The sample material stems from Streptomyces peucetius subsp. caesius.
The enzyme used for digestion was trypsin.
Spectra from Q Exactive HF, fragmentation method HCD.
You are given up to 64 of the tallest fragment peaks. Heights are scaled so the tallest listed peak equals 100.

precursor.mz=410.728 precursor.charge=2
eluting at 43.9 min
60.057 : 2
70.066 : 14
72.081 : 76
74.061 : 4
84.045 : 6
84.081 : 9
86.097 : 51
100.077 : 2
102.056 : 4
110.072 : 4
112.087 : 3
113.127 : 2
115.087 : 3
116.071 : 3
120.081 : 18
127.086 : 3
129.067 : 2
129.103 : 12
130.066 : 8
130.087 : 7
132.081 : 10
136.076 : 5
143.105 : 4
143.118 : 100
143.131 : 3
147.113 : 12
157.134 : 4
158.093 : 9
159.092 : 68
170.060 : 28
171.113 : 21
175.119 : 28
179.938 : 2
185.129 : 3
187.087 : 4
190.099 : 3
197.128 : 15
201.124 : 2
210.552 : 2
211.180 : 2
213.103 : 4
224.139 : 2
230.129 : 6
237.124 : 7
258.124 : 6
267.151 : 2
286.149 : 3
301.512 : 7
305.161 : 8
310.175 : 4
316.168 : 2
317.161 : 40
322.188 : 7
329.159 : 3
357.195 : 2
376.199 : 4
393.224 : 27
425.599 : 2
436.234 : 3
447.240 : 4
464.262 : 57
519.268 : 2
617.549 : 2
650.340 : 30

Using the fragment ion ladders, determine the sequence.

A neutral mass of 819.441 Da follows from the precursor at m/z 410.728 with charge 2+.

Reading the y ions from the C-terminus, with water plus a proton (19.018) as the start:
y1 175.119: +156.101 = R
y2 322.188: +147.069 = F
y3 393.224: +71.036 = A
y4 464.262: +71.038 = A
y5 650.340: +186.078 = W
Last y ion to MH+: 170.11 = a gap that could be A + V, or G + L/I

The b series goes from the N-terminus, and its starting value is a proton (1.007):
b2 171.113: +170.106 = a gap that could be A + V, or G + L/I
b3 357.195: +186.082 = W

From these steps alone: [170.106]WAAFR.

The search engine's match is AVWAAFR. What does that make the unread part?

Gap 170.106 -> AV (170.106)
The peptide's calculated mass is 819.439 Da.

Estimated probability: 98%
Peaks accounted for: 175.119 (y1); 322.188 (y2); 393.224 (y3); 464.262 (y4); 650.340 (y5); 171.113 (b2); 357.195 (b3); 158.093 (y1-NH3); 305.161 (y2-NH3); 376.199 (y3-NH3); 447.240 (y4-NH3); 317.161 (y5-NH3++); 143.118 (a2); 230.129 (int WA-CO); 258.124 (int WA); 329.159 (int WAA); 72.081 (imm. V); 112.087 (imm. R-NH3); 120.081 (imm. F); 159.092 (imm. W)